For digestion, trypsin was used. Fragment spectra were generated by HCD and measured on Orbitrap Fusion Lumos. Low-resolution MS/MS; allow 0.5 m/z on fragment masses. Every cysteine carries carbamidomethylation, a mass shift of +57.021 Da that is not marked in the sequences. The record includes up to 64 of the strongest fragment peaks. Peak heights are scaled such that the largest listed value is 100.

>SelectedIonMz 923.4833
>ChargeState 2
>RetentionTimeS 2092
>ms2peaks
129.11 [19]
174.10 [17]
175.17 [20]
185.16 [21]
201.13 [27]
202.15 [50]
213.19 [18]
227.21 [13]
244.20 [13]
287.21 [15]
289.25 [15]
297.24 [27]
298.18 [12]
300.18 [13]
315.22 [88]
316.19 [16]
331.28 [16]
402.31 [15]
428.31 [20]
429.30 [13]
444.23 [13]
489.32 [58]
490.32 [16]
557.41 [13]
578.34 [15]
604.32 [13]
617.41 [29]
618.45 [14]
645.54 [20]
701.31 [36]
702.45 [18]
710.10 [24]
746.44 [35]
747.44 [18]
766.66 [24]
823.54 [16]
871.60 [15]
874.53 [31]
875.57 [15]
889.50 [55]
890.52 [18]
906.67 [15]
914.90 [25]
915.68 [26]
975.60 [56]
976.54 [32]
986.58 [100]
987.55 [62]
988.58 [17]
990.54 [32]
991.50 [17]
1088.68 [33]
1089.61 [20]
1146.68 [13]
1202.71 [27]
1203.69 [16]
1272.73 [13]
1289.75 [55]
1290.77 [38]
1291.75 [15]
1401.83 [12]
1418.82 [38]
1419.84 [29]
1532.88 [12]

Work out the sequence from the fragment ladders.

From precursor m/z 923.4833 and charge 2+, the neutral mass comes to 1844.952 Da.

The y series is read from the C-terminus and starts from water plus a proton (19.018):
y1 175.17: +156.15 = R
y2 289.25: +114.08 = N
y3 402.31: +113.06 = L/I
y5 617.41: +215.10 = possibly K/Q + S, or N + T
y6 746.44: +129.03 = E
y7 874.53: +128.09 = K/Q
y8 975.60: +101.07 = T
y9 1088.68: +113.08 = L/I
y10 1202.71: +114.03 = N
y11 1289.75: +87.04 = S
y12 1418.82: +129.07 = E
Beyond the last y ion, up to the whole peptide (MH+): 427.14 = a gap (residues unknown)

b ions, from the N-terminus, starting at a proton (1.007):
b2 202.15: +201.14 = possibly N + S
b3 315.22: +113.07 = L/I
b4 428.31: +113.09 = L/I
b5 557.41: +129.10 = E
b(n) 871.60: +314.19 = possibly K/Q + W

Sequence with mass gaps: <201.14>LLESNLT(K/Q)E<215.10>LNR. L = Leu or Ile.

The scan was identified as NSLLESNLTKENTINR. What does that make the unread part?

Gap 201.14 -> NS (201.075)
Gap 215.10 -> NT (215.091)
The whole peptide comes to 1844.959 Da, against 1844.952 measured.

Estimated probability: 99%
Peak annotations: 175.17: y(1); 289.25: y(2); 402.31: y(3); 617.41: y(5); 746.44: y(6); 874.53: y(7); 975.60: y(8); 1088.68: y(9); 1202.71: y(10); 1289.75: y(11); 645.54: y(11)²⁺; 1418.82: y(12); 710.10: y(12)²⁺; 766.66: y(13)²⁺; 202.15: b(2); 315.22: b(3); 428.31: b(4); 557.41: b(5); 871.60: b(8); 1272.73: y(11)-NH3; 1401.83: y(12)-NH3; 185.16: b(2)-NH3; 297.24: b(3)-H2O; 174.10: a(2); 287.21: a(3); 618.45: y(5) isotope; 747.44: y(6) isotope; 875.57: y(7) isotope; 976.54: y(8) isotope; 1089.61: y(9) isotope; 1203.69: y(10) isotope; 1290.77: y(11) isotope; 1419.84: y(12) isotope